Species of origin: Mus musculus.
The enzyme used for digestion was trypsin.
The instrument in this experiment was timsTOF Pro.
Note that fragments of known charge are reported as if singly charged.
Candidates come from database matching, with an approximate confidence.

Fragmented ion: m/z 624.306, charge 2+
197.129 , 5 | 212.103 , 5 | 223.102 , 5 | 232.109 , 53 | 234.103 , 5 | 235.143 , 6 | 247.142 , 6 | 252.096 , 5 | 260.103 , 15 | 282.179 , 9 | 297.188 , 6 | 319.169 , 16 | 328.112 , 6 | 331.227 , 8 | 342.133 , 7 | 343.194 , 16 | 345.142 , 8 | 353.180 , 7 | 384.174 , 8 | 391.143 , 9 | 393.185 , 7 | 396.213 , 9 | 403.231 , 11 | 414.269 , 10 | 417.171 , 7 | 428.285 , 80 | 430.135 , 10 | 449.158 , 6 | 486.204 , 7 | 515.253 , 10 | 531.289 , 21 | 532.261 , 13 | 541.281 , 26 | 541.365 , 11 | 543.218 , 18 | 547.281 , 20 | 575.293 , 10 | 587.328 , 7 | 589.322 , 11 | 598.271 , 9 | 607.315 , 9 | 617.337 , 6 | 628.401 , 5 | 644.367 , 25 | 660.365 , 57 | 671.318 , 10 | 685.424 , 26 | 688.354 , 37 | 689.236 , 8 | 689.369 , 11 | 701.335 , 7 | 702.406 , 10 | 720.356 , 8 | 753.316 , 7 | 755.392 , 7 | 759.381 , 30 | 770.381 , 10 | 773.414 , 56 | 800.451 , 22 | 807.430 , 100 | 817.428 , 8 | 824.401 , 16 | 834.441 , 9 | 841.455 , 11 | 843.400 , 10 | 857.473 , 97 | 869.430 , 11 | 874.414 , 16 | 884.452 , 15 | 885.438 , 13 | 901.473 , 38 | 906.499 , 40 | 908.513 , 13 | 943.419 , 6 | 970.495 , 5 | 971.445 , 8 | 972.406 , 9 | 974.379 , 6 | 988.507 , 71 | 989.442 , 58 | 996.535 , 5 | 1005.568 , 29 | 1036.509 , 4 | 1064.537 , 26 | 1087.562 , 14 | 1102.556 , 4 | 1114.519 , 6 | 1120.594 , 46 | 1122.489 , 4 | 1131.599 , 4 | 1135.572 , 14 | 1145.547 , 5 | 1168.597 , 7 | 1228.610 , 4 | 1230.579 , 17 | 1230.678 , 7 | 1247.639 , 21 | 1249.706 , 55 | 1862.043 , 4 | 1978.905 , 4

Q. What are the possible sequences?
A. {"C(+57.02)VMGDGSIPAIK": "99%"}

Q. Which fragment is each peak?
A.
a2: 232.109
b2: 260.103
IPA internal: 282.179
y3: 331.227
b3: 391.143
y4: 428.285
y5: 541.365
y6: 628.401
y7: 685.424
b7-18: 689.236
y8: 800.451
y9: 857.473
y10-18: 970.495
y10: 988.507
y11: 1087.562